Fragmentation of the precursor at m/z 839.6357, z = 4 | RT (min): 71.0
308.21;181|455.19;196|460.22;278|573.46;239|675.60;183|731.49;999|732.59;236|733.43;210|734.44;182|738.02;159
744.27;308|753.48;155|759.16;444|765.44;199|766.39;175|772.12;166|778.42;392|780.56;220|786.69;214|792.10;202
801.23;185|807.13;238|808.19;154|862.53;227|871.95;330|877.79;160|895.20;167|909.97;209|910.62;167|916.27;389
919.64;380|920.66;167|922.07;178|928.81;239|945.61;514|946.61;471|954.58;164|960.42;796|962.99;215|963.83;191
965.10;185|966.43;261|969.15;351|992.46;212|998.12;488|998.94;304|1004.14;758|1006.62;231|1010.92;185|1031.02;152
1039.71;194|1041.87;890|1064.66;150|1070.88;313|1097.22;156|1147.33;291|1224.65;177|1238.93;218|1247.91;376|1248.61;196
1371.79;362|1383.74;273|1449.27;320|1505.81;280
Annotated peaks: none
Rank 1: no reliable match
Observed mass: 3354.514 Da

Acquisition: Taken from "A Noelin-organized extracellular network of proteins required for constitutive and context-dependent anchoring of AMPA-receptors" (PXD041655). Organisms in this study: Mus musculus and Rattus norvegicus. The sample: method: Orbitrap Elite, nanoLC-MS/MS, CID top-10, positive; genotype: Noelin-1/2/3 triple knockout; treatment: affinity purification with anti-GluA1-4 antibody mix. Protease for the digest: trypsin. The data were collected using CID fragmentation. The fragment scans are low resolution (about ±0.5 m/z).